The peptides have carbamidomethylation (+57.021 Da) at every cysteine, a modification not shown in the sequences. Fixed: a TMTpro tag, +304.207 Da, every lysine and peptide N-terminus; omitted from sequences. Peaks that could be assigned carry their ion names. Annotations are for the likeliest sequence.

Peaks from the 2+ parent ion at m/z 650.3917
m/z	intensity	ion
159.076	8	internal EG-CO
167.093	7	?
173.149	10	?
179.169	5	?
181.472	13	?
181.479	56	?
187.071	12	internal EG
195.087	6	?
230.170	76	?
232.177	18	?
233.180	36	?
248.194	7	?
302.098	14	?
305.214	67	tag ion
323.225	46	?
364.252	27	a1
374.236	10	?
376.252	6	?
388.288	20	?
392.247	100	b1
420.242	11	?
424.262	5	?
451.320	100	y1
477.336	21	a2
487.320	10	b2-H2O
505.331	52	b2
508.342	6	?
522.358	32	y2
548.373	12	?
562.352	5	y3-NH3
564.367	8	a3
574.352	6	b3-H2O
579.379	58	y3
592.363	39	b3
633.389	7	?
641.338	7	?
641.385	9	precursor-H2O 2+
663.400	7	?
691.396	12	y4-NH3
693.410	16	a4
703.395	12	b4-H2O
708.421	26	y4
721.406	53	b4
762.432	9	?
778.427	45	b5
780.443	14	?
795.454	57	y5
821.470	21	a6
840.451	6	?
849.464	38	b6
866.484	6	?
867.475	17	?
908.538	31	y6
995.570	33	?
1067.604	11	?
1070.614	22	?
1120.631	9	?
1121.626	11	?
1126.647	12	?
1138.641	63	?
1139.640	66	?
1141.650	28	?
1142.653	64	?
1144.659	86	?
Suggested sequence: SLSEGAK (secure)
Formula: C44[13C]14H100N10[15N]4O18 | Monoisotopic mass: 1298.7691 Da | Precursor mass error: -0.2 ppm | Protein match: Rootletin (Crocc, Q8CJ40) | Residues: 1205-1211

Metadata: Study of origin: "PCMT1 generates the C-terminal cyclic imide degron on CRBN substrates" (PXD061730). Organisms in this study: Homo sapiens and Mus musculus. Conditions of this sample: run type: fraction series; material: hippocampus; tmt channels: wild type and Crbn knockout mice (4 each); fraction: 4. Protease for the digest: trypsin. These are HCD spectra acquired on Orbitrap Eclipse.